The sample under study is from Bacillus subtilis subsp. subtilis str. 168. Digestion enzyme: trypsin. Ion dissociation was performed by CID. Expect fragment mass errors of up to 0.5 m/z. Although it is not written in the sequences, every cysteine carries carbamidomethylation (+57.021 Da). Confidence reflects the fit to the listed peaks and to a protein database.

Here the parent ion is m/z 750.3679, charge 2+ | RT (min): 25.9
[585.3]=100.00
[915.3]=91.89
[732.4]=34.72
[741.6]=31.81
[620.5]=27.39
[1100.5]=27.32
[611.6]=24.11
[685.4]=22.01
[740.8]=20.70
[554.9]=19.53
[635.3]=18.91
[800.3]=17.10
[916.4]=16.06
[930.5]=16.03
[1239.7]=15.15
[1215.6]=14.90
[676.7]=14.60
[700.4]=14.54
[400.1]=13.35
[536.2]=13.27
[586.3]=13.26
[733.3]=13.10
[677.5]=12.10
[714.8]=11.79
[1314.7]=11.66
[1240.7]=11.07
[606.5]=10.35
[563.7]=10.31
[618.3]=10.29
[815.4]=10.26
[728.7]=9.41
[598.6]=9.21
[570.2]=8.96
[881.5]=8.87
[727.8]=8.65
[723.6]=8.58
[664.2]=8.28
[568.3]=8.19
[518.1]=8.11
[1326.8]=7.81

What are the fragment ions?
585.3 y5 | 700.4 y6 +D | 815.4 y7 +D | 930.5 y8 +D | 1100.5 y10 +GL | 1215.6 y11 +D | 1314.7 y12 +V | 400.1 b4 | 685.4 b7 +GLD | 800.3 b8 +D | 915.3 b9 +D | 1239.7 b12 +PLN | 620.5 b12++ | 568.3 y5-NH3 | 741.6 parent-H2O++ | 586.3 y5 13C | 916.4 b9 13C | 1240.7 b12 13C

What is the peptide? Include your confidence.
GKVDGLDDDPLNNK (confidence 99%)